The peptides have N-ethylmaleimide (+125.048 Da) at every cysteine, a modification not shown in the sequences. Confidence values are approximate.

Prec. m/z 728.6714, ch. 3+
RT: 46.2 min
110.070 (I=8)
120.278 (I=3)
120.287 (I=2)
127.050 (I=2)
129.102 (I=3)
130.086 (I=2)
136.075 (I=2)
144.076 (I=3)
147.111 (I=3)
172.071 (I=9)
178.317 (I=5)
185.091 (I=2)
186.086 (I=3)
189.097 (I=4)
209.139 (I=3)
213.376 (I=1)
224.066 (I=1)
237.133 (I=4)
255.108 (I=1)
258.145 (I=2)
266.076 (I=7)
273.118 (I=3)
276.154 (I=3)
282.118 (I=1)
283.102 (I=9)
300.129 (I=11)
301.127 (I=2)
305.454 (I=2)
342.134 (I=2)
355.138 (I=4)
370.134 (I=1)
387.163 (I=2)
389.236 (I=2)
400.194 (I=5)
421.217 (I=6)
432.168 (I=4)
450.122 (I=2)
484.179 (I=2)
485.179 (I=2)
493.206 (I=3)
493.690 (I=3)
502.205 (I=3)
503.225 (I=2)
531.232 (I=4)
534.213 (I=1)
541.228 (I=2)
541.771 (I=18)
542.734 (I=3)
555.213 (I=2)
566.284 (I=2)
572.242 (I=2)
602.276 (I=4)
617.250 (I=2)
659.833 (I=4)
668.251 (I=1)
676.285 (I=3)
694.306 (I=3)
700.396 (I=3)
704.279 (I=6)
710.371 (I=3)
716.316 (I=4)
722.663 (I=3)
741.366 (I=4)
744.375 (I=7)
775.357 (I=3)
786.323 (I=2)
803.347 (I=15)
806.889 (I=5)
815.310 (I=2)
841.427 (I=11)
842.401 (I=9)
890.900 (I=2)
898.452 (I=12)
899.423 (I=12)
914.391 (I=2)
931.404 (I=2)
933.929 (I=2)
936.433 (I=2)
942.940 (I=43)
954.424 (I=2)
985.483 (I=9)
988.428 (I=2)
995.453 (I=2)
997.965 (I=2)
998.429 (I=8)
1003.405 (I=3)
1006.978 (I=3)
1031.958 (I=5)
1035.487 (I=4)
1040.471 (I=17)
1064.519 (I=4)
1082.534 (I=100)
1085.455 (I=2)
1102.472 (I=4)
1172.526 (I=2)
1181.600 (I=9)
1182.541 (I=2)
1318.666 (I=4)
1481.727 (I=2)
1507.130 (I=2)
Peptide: NGQSNAMYHVPSGPPEEIEK
Estimated probability: 99%
Monoisotopic mass: 2182.9953 Da
From protein: tRNA (guanine(26)-N(2))-dimethyltransferase (FGENESH: predicted gene_15.164, A0A0K3CQN6)
Protein positions: 433-452
Protein's organism: Rhodotorula toruloides
Neutral mass: 2182.992 Da
Fragment annotation:
147.111 → y1
276.154 → y2
389.236 → y3
744.375 → y6
841.427 → y7
421.217 → y7++
898.452 → y8
985.483 → y9
1082.534 → y10
541.771 → y10++
1181.600 → y11
1318.666 → y12
659.833 → y12++
1481.727 → y13
741.366 → y13++
806.889 → y14++
842.401 → y15++
899.423 → y16++
942.940 → y17++
1006.978 → y18++
1035.487 → y19++
172.071 → b2
300.129 → b3
387.163 → b4
572.242 → b6
1003.405 → b9
502.205 → b9++
1102.472 → b10
129.102 → y1-H2O
130.086 → y1-NH3
258.145 → y2-H2O
1064.519 → y10-H2O
890.900 → y16-NH3++
933.929 → y17-H2O++
997.965 → y18-H2O++
282.118 → b3-H2O
283.102 → b3-NH3
370.134 → b4-NH3
484.179 → b5-NH3
555.213 → b6-NH3
493.206 → b9-H2O++
493.690 → b9-NH3++
1085.455 → b10-NH3
542.734 → b10-H2O++
144.076 → a2
722.663 → parent-H2O+++
185.091 → int(PS)
186.086 → int(GQ)
209.139 → int(HV-CO)
237.133 → int(HV)
255.108 → int(GQS-H2O)
273.118 → int(GQS)
301.127 → int(YH)
400.194 → int(YHV)
432.168 → int(MYH)
566.284 → int(PPEEI)
110.070 → imm(H)
136.075 → imm(Y)

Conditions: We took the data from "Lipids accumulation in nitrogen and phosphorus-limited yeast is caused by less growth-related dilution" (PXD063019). The study's record names Yarrowia lipolytica and Rhodotorula toruloides. Sample details: strain: IFO0880; material: cells; method: label-free data-dependent acquisition, Orbitrap Fusion Lumos. The proteins had been digested by trypsin. The spectra were recorded with HCD fragmentation.